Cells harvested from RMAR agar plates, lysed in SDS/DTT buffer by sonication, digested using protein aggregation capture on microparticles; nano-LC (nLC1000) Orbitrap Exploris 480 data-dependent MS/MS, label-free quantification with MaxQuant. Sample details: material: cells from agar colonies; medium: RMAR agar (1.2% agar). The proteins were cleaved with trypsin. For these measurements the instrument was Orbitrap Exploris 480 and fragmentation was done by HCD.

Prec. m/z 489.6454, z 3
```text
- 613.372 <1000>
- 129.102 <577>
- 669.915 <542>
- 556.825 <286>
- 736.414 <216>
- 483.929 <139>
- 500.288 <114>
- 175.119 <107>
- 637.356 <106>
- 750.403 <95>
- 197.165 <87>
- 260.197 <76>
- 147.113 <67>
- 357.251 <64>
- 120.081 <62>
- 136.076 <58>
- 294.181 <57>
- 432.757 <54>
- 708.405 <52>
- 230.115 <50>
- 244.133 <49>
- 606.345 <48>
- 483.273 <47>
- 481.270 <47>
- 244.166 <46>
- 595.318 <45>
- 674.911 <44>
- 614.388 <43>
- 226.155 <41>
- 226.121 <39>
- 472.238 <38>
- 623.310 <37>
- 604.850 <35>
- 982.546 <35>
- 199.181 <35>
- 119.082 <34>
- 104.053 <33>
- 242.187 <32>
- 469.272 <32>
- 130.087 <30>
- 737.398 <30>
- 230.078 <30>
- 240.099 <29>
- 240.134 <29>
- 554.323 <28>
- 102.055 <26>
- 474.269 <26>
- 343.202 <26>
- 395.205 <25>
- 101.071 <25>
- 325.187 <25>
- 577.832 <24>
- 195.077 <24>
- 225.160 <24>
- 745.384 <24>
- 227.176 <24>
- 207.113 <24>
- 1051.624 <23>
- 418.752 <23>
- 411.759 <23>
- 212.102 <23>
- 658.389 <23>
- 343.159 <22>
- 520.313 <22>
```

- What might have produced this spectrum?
  KILIANRGEIALR
ID confidence: 85%
Could also be: KILIANRGEIAIR 15%
These differ only by I and L, which have the same mass.

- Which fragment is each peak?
  E immonium 102.055 | y1 175.119 | internal-IL-CO 199.181 | b2-NH3 225.160 | internal-IL 227.176 | b2 242.187 | y9++ 500.288 | y11++ 613.372 | y6 658.389 | y12++ 669.915 | y9-NH3 982.546

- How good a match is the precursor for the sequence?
  From the calculated m/z, 489.6437, an error of +3.5 ppm follows.

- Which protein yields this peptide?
  Biotin carboxylase (Celly_1266, F0RGR5, Cellulophaga lytica), residues 4 to 16 (other genes whose proteins hold it: 5).

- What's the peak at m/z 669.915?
  The signal at m/z 669.915 is annotated y12++: the last 12 residues (ILIANRGEIALR), charge 2+.

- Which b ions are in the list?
  b2.